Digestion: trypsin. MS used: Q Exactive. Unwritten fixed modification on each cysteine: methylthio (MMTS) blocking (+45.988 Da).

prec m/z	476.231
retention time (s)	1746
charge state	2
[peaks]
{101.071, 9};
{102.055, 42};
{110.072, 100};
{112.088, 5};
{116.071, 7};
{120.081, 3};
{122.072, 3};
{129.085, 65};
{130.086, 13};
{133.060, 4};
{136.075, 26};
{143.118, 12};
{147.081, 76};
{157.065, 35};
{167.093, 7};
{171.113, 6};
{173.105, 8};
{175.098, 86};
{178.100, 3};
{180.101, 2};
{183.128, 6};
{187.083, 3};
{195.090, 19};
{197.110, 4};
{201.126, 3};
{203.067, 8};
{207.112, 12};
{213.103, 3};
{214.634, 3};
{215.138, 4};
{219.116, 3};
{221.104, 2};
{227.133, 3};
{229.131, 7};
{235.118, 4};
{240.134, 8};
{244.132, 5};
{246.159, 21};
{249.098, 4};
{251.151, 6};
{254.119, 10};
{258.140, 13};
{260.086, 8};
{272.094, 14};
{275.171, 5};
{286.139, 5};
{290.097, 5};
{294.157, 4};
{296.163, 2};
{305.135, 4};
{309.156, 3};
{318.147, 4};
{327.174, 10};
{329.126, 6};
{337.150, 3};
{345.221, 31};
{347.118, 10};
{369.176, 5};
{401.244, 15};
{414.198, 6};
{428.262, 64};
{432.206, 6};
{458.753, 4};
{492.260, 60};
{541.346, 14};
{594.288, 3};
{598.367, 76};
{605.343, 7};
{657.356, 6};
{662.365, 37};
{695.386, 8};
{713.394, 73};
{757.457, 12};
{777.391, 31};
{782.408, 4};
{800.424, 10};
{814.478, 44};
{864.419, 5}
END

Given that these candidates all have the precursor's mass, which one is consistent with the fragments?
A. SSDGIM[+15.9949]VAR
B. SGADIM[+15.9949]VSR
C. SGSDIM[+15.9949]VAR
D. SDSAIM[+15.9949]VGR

Choose A, SSDGIM[+15.9949]VAR.

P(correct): 99%
Annotated peaks: 598.367 = y6-64, 713.394 = y7-64, 428.262 = y4-64, 492.260 = y4, 662.365 = y6, 345.221 = y3, 777.391 = y7, 246.159 = y2, 541.346 = y5-64, 800.424 = y8-64, 347.118 = b4, 605.343 = y5, 229.131 = y2-17, 112.088 = imm. R-17, 290.097 = b3, 864.419 = y8